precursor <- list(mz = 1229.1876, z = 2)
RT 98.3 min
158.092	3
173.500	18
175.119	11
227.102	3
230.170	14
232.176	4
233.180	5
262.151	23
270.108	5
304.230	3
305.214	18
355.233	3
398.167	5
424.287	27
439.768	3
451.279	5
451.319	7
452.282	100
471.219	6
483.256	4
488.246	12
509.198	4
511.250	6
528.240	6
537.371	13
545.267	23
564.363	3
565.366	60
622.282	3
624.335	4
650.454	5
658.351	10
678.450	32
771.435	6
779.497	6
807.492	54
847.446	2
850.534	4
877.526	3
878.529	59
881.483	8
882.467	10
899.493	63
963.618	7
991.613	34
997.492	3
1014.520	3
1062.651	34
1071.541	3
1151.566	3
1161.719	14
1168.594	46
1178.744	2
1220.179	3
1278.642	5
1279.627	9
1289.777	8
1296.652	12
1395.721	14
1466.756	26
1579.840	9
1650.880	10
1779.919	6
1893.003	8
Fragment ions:
  175.119 y1
  262.151 y2
  488.246 y4
  545.267 y5
  658.351 y6
  771.435 y7
  899.493 y8
  1014.520 y9
  1071.541 y10
  1168.594 y11
  1296.652 y12
  1395.721 y13
  1466.756 y14
  1579.840 y15
  1650.880 y16
  1779.919 y17
  1893.003 y18
  452.282 b1
  565.366 b2
  678.450 b3
  807.492 b4
  878.529 b5
  991.613 b6
  1062.651 b7
  1161.719 b8
  1289.777 b9
  158.092 y1-NH3
  471.219 y4-NH3
  528.240 y5-NH3
  881.483 y8-H2O
  882.467 y8-NH3
  997.492 y9-NH3
  1151.566 y11-NH3
  1278.642 y12-H2O
  1279.627 y12-NH3
  424.287 a1
  537.371 a2
  650.454 a3
  779.497 a4
  850.534 a5
  963.618 a6
  1220.179 parent-H2O++
  227.102 PE internal
  270.108 PGD internal
  355.233 QLL internal
  398.167 QPGD internal
  511.250 PGDQL internal
  624.335 PGDQLL internal
  305.214 cleaved tag
Shortlist:
1. [TMTpro]-FILEAIAVQPGDQLLGPESR, probability 99%
Mods: a TMTpro tag on the N-terminus; Mass error: +0.3 ppm; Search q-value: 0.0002; Taxon: Rattus norvegicus; Observed mass: 2456.361 Da; Residues the ladder does not order: P17-E18

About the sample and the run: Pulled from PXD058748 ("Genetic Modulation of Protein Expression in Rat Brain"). Origin (species): Rattus norvegicus. Recorded for this sample: material: whole brain. Protease used: trypsin. Peptides were fragmented with HCD and the spectra were recorded on Orbitrap Fusion.